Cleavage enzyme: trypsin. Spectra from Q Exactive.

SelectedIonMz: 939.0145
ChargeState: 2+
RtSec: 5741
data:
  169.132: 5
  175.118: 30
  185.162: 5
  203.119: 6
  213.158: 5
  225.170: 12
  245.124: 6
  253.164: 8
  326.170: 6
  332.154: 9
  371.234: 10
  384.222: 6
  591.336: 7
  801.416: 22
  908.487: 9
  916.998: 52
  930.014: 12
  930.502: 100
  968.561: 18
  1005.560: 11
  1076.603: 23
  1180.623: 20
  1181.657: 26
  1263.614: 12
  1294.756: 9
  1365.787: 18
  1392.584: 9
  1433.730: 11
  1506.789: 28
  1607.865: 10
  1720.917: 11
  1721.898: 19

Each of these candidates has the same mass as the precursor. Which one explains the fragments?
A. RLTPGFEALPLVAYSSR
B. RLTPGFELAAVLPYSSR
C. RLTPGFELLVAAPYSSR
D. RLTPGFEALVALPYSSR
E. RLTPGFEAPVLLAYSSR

E, i.e. RLTPGFEAPVLLAYSSR. Count the b and y ions that match: 10 for A, 8 for B, 8 for C, 9 for D and 12 for E.

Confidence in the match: 99%
Fragment ions:
y1	175.12
y9	1005.56
y10	1076.60
y14	1506.79
y15	1607.87
y16	1720.92
b3	371.23
b7	801.42
b11	1181.66
b11^2+	591.34
b12	1294.76
b13	1365.79
y2-17	245.12
y3-17	332.15
b2-17	253.16
precursor-18^2+	930.01
precursor-17^2+	930.50
int. VL-28	185.16
int. VL	213.16